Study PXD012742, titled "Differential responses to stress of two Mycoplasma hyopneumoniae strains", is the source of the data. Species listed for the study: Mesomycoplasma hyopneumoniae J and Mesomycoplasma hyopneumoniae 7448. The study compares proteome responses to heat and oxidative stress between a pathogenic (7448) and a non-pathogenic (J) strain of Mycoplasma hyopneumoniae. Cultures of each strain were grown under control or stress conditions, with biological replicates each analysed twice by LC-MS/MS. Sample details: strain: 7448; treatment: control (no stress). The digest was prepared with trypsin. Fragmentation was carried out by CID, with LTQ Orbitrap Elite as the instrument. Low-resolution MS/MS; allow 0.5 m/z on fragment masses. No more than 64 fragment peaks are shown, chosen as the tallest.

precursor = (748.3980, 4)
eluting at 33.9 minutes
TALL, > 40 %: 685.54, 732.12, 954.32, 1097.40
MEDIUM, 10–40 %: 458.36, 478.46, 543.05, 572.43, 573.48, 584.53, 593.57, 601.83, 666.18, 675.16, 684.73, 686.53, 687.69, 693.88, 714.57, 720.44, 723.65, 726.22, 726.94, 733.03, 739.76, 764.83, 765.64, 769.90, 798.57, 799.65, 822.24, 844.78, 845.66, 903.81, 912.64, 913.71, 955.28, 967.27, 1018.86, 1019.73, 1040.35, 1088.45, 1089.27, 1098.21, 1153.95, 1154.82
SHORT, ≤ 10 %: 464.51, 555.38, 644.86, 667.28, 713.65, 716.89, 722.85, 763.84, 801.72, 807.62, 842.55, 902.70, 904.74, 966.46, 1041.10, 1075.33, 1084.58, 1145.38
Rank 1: AVRKEEELETYNPKDEFNILNPLTK
Confidence in the match: near certain, 99%
Chemical formula: C133H212N34O44; Theoretical neutral mass: 2989.5397 Da; Error: +7.8 ppm; Matched intensity: 57%; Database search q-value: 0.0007; From protein: Putative P216 surface protein (MHJ_0493, Q4A9J2); Neutral mass: 2989.563 Da
Ions assigned: y4 458.36; b8^2+ 478.46; b9^2+ 543.05; y5-NH3 555.38; y5 572.43; y5 isotope 573.48; b10^2+ 593.57; y6 685.54; y6 isotope 686.53; b12^2+ 732.12; y7 798.57; y7 isotope 799.65; y14^2+ 822.24; b7 842.55; b14^2+ 844.78; y15^2+ 903.81; y8 912.64; y8 isotope 913.71; y16^2+ 954.32; b16^2+ 966.46; y17^2+ 1018.86; b17^2+ 1040.35; y18^2+ 1075.33; b9 1084.58; b18^2+ 1097.40